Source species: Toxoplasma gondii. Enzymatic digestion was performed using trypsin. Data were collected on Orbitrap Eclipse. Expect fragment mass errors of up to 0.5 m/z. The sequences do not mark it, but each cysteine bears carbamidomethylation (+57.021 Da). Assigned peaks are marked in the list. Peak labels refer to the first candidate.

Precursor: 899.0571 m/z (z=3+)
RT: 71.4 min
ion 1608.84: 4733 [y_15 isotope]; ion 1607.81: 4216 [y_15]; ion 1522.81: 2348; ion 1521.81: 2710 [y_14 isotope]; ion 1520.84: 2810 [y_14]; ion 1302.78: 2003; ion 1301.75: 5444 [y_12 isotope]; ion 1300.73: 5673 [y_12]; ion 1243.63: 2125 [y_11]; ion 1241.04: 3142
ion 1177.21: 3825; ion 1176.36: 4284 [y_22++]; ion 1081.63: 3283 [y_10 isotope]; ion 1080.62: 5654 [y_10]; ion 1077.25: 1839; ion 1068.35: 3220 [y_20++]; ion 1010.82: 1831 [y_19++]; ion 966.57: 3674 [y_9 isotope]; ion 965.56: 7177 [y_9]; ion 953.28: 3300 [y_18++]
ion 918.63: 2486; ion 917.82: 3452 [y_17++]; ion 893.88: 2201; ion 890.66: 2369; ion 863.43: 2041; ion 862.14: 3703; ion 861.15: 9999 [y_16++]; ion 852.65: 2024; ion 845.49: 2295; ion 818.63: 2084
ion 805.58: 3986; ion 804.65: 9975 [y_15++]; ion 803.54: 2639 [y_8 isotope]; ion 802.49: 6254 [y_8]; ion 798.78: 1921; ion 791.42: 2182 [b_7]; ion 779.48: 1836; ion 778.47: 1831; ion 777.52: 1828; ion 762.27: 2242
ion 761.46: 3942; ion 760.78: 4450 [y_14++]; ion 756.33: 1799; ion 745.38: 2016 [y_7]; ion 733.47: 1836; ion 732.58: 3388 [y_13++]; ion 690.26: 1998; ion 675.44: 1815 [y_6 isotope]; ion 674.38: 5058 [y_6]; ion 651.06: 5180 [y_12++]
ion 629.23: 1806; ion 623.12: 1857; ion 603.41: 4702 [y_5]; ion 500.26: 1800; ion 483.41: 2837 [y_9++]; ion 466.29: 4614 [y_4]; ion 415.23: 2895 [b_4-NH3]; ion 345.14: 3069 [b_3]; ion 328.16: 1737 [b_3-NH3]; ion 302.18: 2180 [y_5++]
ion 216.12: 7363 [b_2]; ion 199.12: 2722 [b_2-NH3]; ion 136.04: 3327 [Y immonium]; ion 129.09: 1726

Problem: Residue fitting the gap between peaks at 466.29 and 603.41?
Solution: The gap comes to 137.12. The residue that fits is histidine (H), residue mass 137.06.

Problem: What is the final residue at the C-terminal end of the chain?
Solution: The residue is glycine (G).

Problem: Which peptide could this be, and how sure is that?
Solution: TNESEDDALLSGYGYDYGAAHSFRG, probability 0.99

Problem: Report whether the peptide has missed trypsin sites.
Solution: 1 missed: after R24.